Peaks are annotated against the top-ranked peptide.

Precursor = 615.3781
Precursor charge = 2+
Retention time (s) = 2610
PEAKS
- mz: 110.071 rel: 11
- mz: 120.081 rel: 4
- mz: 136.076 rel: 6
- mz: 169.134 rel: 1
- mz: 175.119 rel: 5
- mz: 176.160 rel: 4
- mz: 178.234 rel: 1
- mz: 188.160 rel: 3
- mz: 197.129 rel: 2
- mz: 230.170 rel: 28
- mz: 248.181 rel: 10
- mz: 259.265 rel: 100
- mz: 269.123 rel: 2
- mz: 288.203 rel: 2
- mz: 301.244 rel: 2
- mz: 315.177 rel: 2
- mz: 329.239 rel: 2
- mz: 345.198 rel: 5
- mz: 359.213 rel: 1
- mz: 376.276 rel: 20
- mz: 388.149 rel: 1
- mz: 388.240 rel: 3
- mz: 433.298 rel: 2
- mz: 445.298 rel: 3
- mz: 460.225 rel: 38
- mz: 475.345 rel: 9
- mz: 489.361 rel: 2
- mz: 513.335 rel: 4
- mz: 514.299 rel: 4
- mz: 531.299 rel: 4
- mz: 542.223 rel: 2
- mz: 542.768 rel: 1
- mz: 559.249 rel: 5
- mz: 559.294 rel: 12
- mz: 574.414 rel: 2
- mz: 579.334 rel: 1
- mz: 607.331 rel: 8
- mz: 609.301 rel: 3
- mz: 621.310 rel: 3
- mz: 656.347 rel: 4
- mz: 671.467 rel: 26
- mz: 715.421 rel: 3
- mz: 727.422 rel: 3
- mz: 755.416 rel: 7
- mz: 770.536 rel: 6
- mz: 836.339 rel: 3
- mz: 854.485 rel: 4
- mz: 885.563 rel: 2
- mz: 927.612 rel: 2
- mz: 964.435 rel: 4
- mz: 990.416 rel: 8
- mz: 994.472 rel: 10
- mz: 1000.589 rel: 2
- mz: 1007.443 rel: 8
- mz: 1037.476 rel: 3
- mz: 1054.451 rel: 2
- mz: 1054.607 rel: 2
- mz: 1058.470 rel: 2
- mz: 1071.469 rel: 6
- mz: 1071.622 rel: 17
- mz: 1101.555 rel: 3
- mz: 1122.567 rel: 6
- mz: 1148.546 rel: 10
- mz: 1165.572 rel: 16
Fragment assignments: b2 at 460.225, whole tag at 230.170, y4 at 671.467, y1 at 376.276, b3 at 559.294, y2 at 475.345, b5 at 755.416, y5 at 770.536, b1 at 345.198, b4 at 656.347, b6 at 854.485, a3 at 531.299, a5 at 727.422, y6 at 885.563, y3 at 574.414
Call: (+229.16)-DDVPVVK(+229.16), 99%
Mods: a TMT 6/10/11-plex tag on the N-terminus and a TMT 6/10/11-plex tag on K7 | Calculated monoisotopic mass: 1228.7433 Da | Cleavages seen: 6 of 6 | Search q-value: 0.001 | Protein's organism: Bacillus subtilis

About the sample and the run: Sample source (organism): Bacillus subtilis PY79. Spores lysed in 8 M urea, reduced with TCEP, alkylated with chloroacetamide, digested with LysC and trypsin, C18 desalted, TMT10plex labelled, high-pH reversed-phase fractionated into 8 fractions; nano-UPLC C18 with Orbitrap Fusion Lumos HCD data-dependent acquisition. Sample details: strain: PY79; material: mature spores; extract: high pH reversed-phase peptide fraction; fraction: 2. Proteins were subjected to digestion with trypsin.